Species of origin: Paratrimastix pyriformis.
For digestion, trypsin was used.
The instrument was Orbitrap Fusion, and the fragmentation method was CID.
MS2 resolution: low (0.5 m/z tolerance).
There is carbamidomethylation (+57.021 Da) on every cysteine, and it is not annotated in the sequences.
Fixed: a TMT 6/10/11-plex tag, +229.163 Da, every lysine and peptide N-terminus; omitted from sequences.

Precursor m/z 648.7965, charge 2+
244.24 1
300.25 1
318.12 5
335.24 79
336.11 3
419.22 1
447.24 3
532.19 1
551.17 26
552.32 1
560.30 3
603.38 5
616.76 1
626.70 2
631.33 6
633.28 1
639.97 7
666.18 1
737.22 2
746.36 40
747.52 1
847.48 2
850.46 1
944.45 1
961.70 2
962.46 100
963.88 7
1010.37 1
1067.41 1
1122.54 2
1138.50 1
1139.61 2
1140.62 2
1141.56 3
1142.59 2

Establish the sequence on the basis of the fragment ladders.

A precursor at m/z 648.7965 with charge 2+ means a neutral mass of 1295.578 Da.

b series | from N-terminus | start H+ (1.007):
b2 447.24: +446.23 = a gap consistent with C(+57.02) + G, after taking off the terminal +229.16
b3 560.30: +113.06 = L/I
b4 631.33: +71.03 = A
b5 746.36: +115.03 = D
b6 847.48: +101.12 = T
b7 962.46: +114.98 = D
b8 1122.54: +160.08 = C(+57.02)
Step from the last b ion to MH+ less water: 156.04 = R

These singly charged ions give only part of the sequence: <gap 446.23>LADTDCR. Each L may be isoleucine.

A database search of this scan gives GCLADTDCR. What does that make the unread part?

[TMT6plex]-GC[Carbamidomethyl] weighs 446.215, for the gap of 446.23.
Calculated mass 1295.580 Da; observed 1295.578 Da.

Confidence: very high
Ion assignments: 318.12 (y2-NH3); 335.24 (y2); 419.22 (a2); 447.24 (b2); 551.17 (y4); 552.32 (y4 isotope); 560.30 (b3); 603.38 (a4); 631.33 (b4); 639.97 (p-H2O^2); 746.36 (b5); 747.52 (b5 isotope); 847.48 (b6); 944.45 (b7-H2O); 962.46 (b7); 1122.54 (b8)